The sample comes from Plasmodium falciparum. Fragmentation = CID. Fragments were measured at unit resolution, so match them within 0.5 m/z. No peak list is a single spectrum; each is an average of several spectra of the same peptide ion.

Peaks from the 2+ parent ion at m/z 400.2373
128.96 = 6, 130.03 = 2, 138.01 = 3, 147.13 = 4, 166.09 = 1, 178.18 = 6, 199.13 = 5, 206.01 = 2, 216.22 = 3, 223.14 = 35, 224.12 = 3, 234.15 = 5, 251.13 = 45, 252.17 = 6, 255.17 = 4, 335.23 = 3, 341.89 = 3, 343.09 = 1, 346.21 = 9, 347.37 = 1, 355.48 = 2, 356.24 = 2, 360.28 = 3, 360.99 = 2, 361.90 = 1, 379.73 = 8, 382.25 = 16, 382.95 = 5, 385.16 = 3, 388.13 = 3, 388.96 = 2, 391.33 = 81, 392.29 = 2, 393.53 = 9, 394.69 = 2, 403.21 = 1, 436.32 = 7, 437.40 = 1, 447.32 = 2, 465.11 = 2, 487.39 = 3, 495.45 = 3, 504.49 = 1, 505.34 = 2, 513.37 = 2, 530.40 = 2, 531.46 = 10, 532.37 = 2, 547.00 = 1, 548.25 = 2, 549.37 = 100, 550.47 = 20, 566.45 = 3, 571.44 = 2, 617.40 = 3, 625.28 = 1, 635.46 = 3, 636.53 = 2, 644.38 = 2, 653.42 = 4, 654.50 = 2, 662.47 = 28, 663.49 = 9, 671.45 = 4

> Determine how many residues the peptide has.
7 amino acid residues.

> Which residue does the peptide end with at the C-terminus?
It is lysine (K).

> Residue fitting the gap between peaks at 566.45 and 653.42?
Subtraction gives 86.97, which matches the residue mass of serine (S) (87.03).

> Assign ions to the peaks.
147.13 is y1, 234.15 is y2, 335.23 is y3, 436.32 is y4, 549.37 is y5, 662.47 is y6, 251.13 is b2, 566.45 is b5, 653.42 is b6, 216.22 is y2-18, 346.21 is b3-18, 635.46 is b6-18, 223.14 is a2, 391.33 is prec-18^2, 437.40 is y4+i, 550.47 is y5+i, 636.53 is b6-18+i, 654.50 is b6+i, 663.49 is y6+i

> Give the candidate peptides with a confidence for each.
  HILTTSK - very high, 99%

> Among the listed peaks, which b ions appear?
b2, b5 and b6.